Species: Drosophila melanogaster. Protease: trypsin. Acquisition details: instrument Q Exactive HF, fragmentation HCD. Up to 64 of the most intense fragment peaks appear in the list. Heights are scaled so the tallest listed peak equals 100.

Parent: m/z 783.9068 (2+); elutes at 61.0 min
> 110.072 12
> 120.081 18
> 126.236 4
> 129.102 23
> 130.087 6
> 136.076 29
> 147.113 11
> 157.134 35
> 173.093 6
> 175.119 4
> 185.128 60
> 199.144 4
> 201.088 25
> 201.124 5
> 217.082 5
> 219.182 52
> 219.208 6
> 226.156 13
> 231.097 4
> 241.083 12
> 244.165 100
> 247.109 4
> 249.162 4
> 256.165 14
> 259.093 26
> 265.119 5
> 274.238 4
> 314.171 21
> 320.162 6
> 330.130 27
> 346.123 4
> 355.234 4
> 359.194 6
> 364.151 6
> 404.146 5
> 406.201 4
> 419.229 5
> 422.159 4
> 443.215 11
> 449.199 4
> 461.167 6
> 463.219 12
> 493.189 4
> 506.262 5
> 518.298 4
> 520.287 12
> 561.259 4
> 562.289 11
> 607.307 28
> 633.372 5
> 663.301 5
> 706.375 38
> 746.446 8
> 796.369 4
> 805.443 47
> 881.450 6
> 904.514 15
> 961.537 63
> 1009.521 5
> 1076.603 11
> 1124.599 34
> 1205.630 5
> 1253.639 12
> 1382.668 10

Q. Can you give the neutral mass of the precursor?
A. A neutral mass of 1565.799 Da follows from (m/z − 1.00728) × 2.

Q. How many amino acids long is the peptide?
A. Residues: 14.

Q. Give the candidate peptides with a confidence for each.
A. IAEEYGVVVTFDPK
Reliability: firm

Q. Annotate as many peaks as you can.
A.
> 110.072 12 n/a
> 120.081 18 imm F
> 126.236 4 n/a
> 129.102 23 y(1)-H2O
> 130.087 6 y(1)-NH3
> 136.076 29 imm Y
> 147.113 11 y(1)
> 157.134 35 a(2)
> 173.093 6 int. AE-CO
> 175.119 4 n/a
> 185.128 60 b(2)
> 199.144 4 int. VV
> 201.088 25 int. AE
> 201.124 5 int. VT
> 217.082 5 n/a
> 219.182 52 n/a
> 219.208 6 n/a
> 226.156 13 y(2)-H2O
> 231.097 4 int. EE-CO
> 241.083 12 int. EE-H2O
> 244.165 100 y(2)
> 247.109 4 n/a
> 249.162 4 n/a
> 256.165 14 int. GVV
> 259.093 26 int. EE
> 265.119 5 n/a
> 274.238 4 n/a
> 314.171 21 b(3)
> 320.162 6 int. YGV
> 330.130 27 int. AEE
> 346.123 4 n/a
> 355.234 4 int. GVVV
> 359.194 6 y(3)
> 364.151 6 int. TFD
> 404.146 5 int. EEY-H2O
> 406.201 4 n/a
> 419.229 5 int. YGVV
> 422.159 4 int. EEY
> 443.215 11 b(4)
> 449.199 4 n/a
> 461.167 6 n/a
> 463.219 12 int. VTFD
> 493.189 4 int. AEEY
> 506.262 5 y(4)
> 518.298 4 n/a
> 520.287 12 n/a
> 561.259 4 n/a
> 562.289 11 n/a
> 607.307 28 y(5)
> 633.372 5 n/a
> 663.301 5 b(6)
> 706.375 38 y(6)
> 746.446 8 n/a
> 796.369 4 n/a
> 805.443 47 y(7)
> 881.450 6 n/a
> 904.514 15 y(8)
> 961.537 63 y(9)
> 1009.521 5 n/a
> 1076.603 11 n/a
> 1124.599 34 y(10)
> 1205.630 5 n/a
> 1253.639 12 y(11)
> 1382.668 10 y(12)

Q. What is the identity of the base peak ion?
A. The ion y(2) gives the peak at m/z 244.165; it corresponds to the last 2 residues (PK), charge 1+.